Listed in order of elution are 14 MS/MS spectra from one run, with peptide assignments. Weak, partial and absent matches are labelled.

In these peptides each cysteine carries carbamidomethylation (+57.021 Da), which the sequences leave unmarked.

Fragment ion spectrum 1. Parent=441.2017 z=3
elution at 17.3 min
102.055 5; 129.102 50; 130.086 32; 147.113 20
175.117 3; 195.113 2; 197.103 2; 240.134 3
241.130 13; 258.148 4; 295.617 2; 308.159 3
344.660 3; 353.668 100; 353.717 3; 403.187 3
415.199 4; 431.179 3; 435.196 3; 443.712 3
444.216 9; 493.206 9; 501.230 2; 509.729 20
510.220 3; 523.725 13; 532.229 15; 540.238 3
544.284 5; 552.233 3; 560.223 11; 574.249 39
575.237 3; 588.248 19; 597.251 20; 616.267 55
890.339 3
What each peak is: 353.668 -> y6^2 | 616.267 -> b6 | 129.102 -> y1-H2O | 130.086 -> y1-NH3 | 147.113 -> y1 | 588.248 -> b11^2 | 523.725 -> b10^2 | 241.130 -> b2-NH3 | 444.216 -> b4 | 493.206 -> y4 | 102.055 -> immonium E | 415.199 -> b8^2 | 344.660 -> y6-H2O^2 | 431.179 -> y8-NH3^2 | 435.196 -> prec-H2O^3 | 443.712 -> b9^2
Assignment: TRGEGDGRGCEK
Match confidence: secure
Theoretical neutral mass: 1320.5841 Da
Measured neutral mass: 1320.583 Da

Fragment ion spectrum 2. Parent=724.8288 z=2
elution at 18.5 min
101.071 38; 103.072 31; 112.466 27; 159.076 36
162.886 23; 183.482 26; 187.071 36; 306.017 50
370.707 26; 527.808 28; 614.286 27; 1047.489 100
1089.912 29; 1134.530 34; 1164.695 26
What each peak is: 1047.489 -> y9 | 101.071 -> immonium Q | 159.076 -> a2 | 187.071 -> b2 | 1134.530 -> y10
Assignment: DAQSPDESKTNEK
Match confidence: probable
Theoretical neutral mass: 1447.6427 Da
Measured neutral mass: 1447.643 Da

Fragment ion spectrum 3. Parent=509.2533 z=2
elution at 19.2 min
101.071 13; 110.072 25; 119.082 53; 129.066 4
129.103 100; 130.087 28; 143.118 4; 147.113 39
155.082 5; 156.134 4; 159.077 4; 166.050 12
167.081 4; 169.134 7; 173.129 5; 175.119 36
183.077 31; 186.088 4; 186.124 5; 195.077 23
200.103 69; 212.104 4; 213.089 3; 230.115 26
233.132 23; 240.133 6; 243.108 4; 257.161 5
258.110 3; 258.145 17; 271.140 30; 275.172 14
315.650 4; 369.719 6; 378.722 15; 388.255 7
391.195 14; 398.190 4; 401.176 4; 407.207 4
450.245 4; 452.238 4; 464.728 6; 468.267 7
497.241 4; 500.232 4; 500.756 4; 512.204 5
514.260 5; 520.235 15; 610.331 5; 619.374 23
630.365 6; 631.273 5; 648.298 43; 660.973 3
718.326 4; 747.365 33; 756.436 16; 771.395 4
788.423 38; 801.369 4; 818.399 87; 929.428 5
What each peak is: 818.399 -> y7 | 200.103 -> b2 | 648.298 -> y5 | 175.119 -> y1 | 747.365 -> y6 | 183.077 -> b2-NH3 | 271.140 -> b3 | 520.235 -> y4 | 391.195 -> y3 | 101.071 -> immonium Q | 464.728 -> y8-H2O^2 | 631.273 -> y5-NH3 | 929.428 -> y8-NH3 | 315.650 -> y5-H2O^2 | 801.369 -> y7-NH3
Assignment: AQAVQESER
Match confidence: secure
Theoretical neutral mass: 1016.4887 Da
Measured neutral mass: 1016.492 Da

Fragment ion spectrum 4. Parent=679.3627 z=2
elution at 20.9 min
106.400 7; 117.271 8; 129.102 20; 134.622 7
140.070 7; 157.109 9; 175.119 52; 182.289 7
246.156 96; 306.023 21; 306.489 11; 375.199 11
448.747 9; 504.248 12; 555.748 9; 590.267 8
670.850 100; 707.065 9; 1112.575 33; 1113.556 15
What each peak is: 670.850 -> prec-NH3^2 | 246.156 -> y2 | 175.119 -> y1 | 1112.575 -> b9 | 375.199 -> y3 | 157.109 -> y1-H2O
Assignment: RKQQLAEEEAR
Match confidence: probable
Theoretical neutral mass: 1356.7110 Da
Measured neutral mass: 1356.711 Da

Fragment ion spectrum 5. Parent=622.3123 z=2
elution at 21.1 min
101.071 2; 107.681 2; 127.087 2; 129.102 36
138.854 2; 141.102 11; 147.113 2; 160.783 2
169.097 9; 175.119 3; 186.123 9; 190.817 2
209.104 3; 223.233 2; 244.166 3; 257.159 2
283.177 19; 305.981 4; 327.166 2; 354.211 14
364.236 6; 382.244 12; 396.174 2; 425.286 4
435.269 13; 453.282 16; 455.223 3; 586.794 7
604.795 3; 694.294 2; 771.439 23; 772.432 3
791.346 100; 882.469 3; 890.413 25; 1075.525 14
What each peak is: 791.346 -> y7 | 890.413 -> y8 | 283.177 -> int. PGK | 453.282 -> b5 | 1075.525 -> y10 | 354.211 -> b4 | 435.269 -> b5-H2O | 382.244 -> int. PGKV | 141.102 -> a2 | 186.123 -> int. GK | 169.097 -> b2 | 586.794 -> y11^2 | 425.286 -> a5 | 175.119 -> y1 | 694.294 -> y6 | 396.174 -> y7^2
Assignment: APGKVPNCSGTR
Match confidence: secure
Theoretical neutral mass: 1242.6139 Da
Measured neutral mass: 1242.610 Da

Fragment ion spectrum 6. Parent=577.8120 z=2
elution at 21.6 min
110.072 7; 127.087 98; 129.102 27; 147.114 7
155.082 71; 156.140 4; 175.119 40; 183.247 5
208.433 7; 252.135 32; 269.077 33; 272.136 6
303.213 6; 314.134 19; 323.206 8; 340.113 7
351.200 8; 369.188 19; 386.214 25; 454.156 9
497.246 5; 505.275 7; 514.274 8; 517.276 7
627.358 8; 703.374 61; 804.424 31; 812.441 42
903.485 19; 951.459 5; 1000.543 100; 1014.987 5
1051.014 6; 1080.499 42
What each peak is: 1000.543 -> y9 | 127.087 -> a2 | 155.082 -> b2 | 703.374 -> y6 | 175.119 -> y1 | 252.135 -> b3 | 804.424 -> y7 | 903.485 -> y8 | 351.200 -> b4 | 323.206 -> a4 | 303.213 -> y2
Assignment: GPPVTPSSEKR
Match confidence: secure
Theoretical neutral mass: 1153.6091 Da
Measured neutral mass: 1153.609 Da

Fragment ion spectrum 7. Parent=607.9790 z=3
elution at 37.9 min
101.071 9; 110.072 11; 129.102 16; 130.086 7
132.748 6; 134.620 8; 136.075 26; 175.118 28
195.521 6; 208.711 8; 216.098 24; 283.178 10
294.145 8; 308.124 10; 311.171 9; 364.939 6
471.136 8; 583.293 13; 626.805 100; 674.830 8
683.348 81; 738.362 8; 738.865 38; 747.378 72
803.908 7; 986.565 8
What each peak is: 626.805 -> y12^2 | 683.348 -> y13^2 | 747.378 -> y14^2 | 738.865 -> y14-NH3^2 | 175.118 -> y1 | 216.098 -> b3 | 583.293 -> y11^2 | 101.071 -> a2 | 311.171 -> b4-H2O | 674.830 -> y13-NH3^2
Assignment: AGSLQLSSMSAGNSSLRR
Match confidence: probable
Theoretical neutral mass: 1820.9163 Da
Measured neutral mass: 1820.915 Da

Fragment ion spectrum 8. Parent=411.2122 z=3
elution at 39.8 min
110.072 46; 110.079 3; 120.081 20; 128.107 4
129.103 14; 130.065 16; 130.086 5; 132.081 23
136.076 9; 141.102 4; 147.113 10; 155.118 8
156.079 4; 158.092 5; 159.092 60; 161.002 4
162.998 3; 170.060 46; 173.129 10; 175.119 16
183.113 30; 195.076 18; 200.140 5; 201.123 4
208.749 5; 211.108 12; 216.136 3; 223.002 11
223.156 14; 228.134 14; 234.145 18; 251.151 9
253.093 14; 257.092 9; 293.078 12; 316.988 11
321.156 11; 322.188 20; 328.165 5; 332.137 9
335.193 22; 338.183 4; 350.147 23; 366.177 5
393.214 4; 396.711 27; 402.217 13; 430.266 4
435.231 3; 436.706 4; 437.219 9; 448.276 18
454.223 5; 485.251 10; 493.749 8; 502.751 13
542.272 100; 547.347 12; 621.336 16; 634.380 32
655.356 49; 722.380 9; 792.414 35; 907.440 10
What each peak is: 542.272 -> y4 | 655.356 -> y5 | 110.072 -> immonium H | 792.414 -> y6 | 396.711 -> y6^2 | 350.147 -> int. PDH | 120.081 -> immonium F | 175.119 -> y1 | 253.093 -> int. DH | 228.134 -> b2 | 223.156 -> int. HI-CO | 502.751 -> y8^2 | 211.108 -> b2-NH3 | 321.156 -> y2-NH3 | 485.251 -> y3 | 907.440 -> y7 | 251.151 -> int. HI | 136.076 -> immonium Y | 493.749 -> y8-H2O^2 | 158.092 -> y1-NH3 | 454.223 -> y7^2 | 366.177 -> int. DHI | 200.140 -> a2 | 338.183 -> y2
Assignment: INPDHIGFYR
Match confidence: secure
Theoretical neutral mass: 1230.6146 Da
Measured neutral mass: 1230.615 Da

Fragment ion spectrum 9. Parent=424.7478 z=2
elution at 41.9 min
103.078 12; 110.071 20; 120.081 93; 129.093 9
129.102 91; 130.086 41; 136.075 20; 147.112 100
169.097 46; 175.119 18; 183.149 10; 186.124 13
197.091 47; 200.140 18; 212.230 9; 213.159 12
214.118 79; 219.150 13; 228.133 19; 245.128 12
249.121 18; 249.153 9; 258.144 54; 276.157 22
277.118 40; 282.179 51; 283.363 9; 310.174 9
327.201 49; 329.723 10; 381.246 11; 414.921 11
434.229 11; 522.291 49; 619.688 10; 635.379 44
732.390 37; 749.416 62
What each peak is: 147.112 -> y1 | 120.081 -> immonium F | 129.102 -> y1-H2O | 214.118 -> b2 | 749.416 -> y6 | 258.144 -> y2-H2O | 327.201 -> b3 | 522.291 -> y4 | 197.091 -> b2-NH3 | 635.379 -> y5 | 130.086 -> y1-NH3 | 277.118 -> int. FE | 732.390 -> y6-NH3 | 276.157 -> y2 | 228.133 -> int. NL | 249.121 -> int. FE-CO | 200.140 -> int. NL-CO | 186.124 -> a2 | 213.159 -> int. LV | 310.174 -> b3-NH3
Assignment: VNLVFEK
Match confidence: secure
Theoretical neutral mass: 847.4804 Da
Measured neutral mass: 847.481 Da

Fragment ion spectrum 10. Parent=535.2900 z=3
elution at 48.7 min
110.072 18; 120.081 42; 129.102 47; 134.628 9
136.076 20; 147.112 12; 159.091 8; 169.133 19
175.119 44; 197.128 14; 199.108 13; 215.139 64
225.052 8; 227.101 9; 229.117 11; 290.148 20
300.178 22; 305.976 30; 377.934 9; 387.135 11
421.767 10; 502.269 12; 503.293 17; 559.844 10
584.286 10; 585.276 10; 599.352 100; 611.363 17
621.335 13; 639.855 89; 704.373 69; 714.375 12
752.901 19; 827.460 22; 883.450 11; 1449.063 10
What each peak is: 639.855 -> y10^2 | 704.373 -> y11^2 | 175.119 -> y1 | 136.076 -> immonium Y | 752.901 -> y12^2 | 169.133 -> a2 | 503.293 -> y8^2 | 611.363 -> y5-NH3 | 197.128 -> b2 | 502.269 -> y12^3 | 387.135 -> int. PEC | 421.767 -> y7^2 | 559.844 -> y9^2
Assignment: VPECLYTLPSLRR
Match confidence: secure
Theoretical neutral mass: 1602.8552 Da
Measured neutral mass: 1602.848 Da

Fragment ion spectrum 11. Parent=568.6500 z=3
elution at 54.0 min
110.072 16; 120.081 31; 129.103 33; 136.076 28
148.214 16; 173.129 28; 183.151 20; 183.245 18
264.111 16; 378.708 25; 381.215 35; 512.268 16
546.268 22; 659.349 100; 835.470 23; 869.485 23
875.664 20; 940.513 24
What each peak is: 659.349 -> b5 | 381.215 -> y3 | 129.103 -> y1-H2O | 120.081 -> immonium F | 136.076 -> immonium Y | 378.708 -> b6^2 | 940.513 -> b8 | 869.485 -> b7 | 835.470 -> y8 | 546.268 -> b4
Assignment: YRPELPLAVQGVSFK
Match confidence: probable
Theoretical neutral mass: 1702.9406 Da
Measured neutral mass: 1702.928 Da

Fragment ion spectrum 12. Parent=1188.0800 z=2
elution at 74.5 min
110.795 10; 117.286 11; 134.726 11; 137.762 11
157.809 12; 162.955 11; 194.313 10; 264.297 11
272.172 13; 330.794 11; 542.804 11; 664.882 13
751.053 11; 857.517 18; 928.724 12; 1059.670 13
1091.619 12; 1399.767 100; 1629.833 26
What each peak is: 1399.767 -> y11 | 1629.833 -> y13 | 857.517 -> y7 | 272.172 -> y2
Assignment: MDEQELTEPVWCPYLLVPR
Match confidence: uncertain
Measured neutral mass: 2374.145 Da

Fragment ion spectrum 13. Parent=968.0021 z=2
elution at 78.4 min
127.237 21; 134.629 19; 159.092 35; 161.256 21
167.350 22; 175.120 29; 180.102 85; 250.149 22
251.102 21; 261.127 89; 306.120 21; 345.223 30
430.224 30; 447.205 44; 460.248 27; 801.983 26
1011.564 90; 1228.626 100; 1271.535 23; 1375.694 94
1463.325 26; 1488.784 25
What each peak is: 1228.626 -> y11 | 1375.694 -> y12 | 1011.564 -> y9 | 261.127 -> b2 | 447.205 -> b3 | 159.092 -> immonium W | 345.223 -> y3 | 175.120 -> y1 | 460.248 -> y4 | 1488.784 -> y13
Assignment: LM(ox)WLFGCPLLLDDVAR
Match confidence: secure
Theoretical neutral mass: 1933.9794 Da
Measured neutral mass: 1933.990 Da

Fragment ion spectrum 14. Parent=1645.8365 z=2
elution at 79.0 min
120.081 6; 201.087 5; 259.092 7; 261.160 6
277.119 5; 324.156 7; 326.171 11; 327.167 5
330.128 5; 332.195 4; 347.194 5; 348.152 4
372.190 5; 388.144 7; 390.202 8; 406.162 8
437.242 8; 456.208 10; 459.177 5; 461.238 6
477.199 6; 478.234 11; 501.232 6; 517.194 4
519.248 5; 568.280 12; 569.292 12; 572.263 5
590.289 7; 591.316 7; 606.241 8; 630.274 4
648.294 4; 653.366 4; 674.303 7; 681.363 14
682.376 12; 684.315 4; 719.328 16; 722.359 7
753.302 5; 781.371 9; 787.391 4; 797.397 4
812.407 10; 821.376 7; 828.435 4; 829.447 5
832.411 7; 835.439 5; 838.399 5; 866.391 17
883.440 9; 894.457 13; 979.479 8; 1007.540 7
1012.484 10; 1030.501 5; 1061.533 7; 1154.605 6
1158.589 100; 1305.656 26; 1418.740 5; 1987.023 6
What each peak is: 1158.589 -> y10 | 1305.656 -> y11 | 866.391 -> b7 | 719.328 -> b6 | 681.363 -> int. PPELMI | 568.280 -> int. PPELM | 682.376 -> int. PTQELI | 569.292 -> int. PTQEL | 478.234 -> y4 | 326.171 -> int. PLD | 456.208 -> int. PTQE | 390.202 -> int. EFL | 979.479 -> b8 | 406.162 -> int. EEF | 437.242 -> int. PPEL | 591.316 -> y5 | 722.359 -> y6 | 259.092 -> int. EE | 590.289 -> b5 | 1061.533 -> y9 | 324.156 -> int. PPE | 477.199 -> int. FAEE | 120.081 -> immonium F | 261.160 -> b2 | 461.238 -> b4 | 1987.023 -> y17 | 277.119 -> int. EF | 327.167 -> int. PTQ | 330.128 -> int. AEE | 201.087 -> int. AE | 347.194 -> y3 | 838.399 -> a7 | 572.263 -> b5-H2O | 1418.740 -> y12 | 372.190 -> int. EFL-H2O | 835.439 -> y7 | 348.152 -> int. FAE | 332.195 -> b3
Assignment: LFAEEEFLPLDPTQELIFPPELMIMAEK
Match confidence: secure
Theoretical neutral mass: 3289.6542 Da
Measured neutral mass: 3289.658 Da

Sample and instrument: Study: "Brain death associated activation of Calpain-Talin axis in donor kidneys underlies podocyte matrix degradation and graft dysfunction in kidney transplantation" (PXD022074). Sample organism: Homo sapiens. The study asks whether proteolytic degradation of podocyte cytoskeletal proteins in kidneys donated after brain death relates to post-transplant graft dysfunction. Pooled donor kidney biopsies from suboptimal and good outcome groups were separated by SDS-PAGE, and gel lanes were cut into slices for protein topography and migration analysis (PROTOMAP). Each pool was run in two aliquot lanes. Recorded for this sample: run type: fraction series; material: kidney cortex biopsy, pooled; fraction: gel slice 06. Digestion was done with trypsin. Instrument used: Q Exactive HF.